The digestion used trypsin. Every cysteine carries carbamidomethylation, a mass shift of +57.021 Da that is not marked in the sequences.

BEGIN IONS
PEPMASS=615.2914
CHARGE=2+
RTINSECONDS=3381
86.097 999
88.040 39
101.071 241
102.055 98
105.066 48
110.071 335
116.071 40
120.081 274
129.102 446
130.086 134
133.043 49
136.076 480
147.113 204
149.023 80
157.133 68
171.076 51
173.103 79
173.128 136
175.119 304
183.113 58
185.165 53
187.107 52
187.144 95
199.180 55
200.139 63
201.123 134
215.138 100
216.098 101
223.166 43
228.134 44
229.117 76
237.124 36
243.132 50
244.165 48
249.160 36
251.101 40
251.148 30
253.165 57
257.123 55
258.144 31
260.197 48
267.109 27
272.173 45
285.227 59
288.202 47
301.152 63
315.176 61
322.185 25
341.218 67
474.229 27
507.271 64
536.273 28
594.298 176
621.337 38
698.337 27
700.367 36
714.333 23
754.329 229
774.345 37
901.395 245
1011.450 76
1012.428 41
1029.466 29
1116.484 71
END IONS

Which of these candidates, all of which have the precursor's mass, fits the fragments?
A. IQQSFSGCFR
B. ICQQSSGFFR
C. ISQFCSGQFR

Option: C; peptide: ISQFCSGQFR.

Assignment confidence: confident, 99%
Assignments:
L/I immonium: 86.097
Q immonium: 101.071
F immonium: 120.081
C(cam) immonium: 133.043
a2: 173.128
y1: 175.119
b2-H2O: 183.113
b2: 201.123
int. SQ: 216.098
y2: 322.185
y4: 507.271
y5: 594.298
y6: 754.329
y7: 901.395
y8-H2O: 1011.450
y8-NH3: 1012.428
y8: 1029.466
y9: 1116.484